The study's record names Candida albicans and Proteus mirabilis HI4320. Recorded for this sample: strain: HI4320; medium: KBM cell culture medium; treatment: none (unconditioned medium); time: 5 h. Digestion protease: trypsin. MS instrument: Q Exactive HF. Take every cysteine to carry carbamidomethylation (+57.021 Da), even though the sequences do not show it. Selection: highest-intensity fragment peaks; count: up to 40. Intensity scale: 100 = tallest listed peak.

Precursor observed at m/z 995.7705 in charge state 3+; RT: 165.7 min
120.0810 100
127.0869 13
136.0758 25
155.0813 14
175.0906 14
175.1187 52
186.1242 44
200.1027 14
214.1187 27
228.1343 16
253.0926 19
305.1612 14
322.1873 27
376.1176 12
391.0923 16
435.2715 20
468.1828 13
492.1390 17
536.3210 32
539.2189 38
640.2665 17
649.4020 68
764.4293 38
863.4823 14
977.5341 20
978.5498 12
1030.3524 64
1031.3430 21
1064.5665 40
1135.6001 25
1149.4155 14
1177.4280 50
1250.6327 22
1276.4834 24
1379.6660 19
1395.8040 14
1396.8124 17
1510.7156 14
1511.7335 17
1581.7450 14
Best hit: HDGSAATCDDFVQAMEDASNVDLTLFR
Probability correct: 99%
Chemical formula: C124H189N35O47S2
Mass error: -0.7 ppm
Bonds covered: 21 of 26
Source protein: Aminopeptidase N (pepN, B4EVC1)
Species: Proteus mirabilis
Residues whose order the peaks leave open: H1-D2, G3-A5, C8-D10
Assignments:
- 120.0810: imm F
- 175.1187: y1
- 186.1242: internal NV-CO
- 200.1027: internal QA
- 214.1187: internal NV
- 228.1343: internal VQ
- 253.0926: b2
- 305.1612: y2-NH3
- 322.1873: y2
- 376.1176: internal MED
- 391.0923: internal CDD
- 435.2715: y3
- 468.1828: b5
- 492.1390: internal TCDD
- 536.3210: y4
- 539.2189: b6
- 640.2665: b7
- 649.4020: y5
- 764.4293: y6
- 863.4823: y7
- 977.5341: y8
- 1030.3524: b10
- 1064.5665: y9
- 1135.6001: y10
- 1149.4155: a11
- 1177.4280: b11
- 1250.6327: y11
- 1276.4834: b12
- 1379.6660: y12
- 1510.7156: y13
- 1581.7450: y14